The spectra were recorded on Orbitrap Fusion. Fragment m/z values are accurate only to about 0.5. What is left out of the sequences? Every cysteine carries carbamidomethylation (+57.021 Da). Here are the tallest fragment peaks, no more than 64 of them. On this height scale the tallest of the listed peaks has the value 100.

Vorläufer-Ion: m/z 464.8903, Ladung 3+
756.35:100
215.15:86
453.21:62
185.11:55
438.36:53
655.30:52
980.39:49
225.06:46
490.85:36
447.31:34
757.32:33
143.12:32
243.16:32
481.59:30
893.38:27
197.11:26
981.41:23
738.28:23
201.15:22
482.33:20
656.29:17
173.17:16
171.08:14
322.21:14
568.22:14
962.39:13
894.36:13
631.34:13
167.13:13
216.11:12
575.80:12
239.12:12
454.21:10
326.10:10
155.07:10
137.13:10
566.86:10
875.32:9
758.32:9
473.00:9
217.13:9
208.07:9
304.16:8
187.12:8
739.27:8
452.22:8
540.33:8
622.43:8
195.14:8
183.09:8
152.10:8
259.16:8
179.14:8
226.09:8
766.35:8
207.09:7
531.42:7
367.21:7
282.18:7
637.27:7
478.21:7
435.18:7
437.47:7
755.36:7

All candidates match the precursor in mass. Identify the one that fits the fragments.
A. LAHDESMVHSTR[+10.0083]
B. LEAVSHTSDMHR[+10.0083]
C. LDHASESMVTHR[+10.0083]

Choice B (LEAVSHTSDMHR[+10.0083]). Matched b and y ions per candidate: 5 for A, 15 for B and 4 for C.

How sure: 99%
Explained peaks: 756.35 -> y6, 215.15 -> a2, 453.21 -> y3, 185.11 -> y1, 438.36 -> y7-H2O^2+, 655.30 -> y5, 980.39 -> y8, 490.85 -> y8^2+, 447.31 -> y7^2+, 757.32 -> y6 M+1, 243.16 -> b2, 893.38 -> y7, 981.41 -> y8 M+1, 738.28 -> b7 or y6-H2O, 656.29 -> y5 M+1, 322.21 -> y2, 568.22 -> y4, 962.39 -> y8-H2O, 894.36 -> y7 M+1, 631.34 -> y11-H2O^2+, 167.13 -> y1-H2O, 575.80 -> y10^2+, 454.21 -> y3 M+1, 566.86 -> y10-H2O^2+, 875.32 -> y7-H2O, 304.16 -> y2-H2O, 540.33 -> y9^2+, 207.09 -> b4^2+, 531.42 -> y9-H2O^2+, 435.18 -> y3-H2O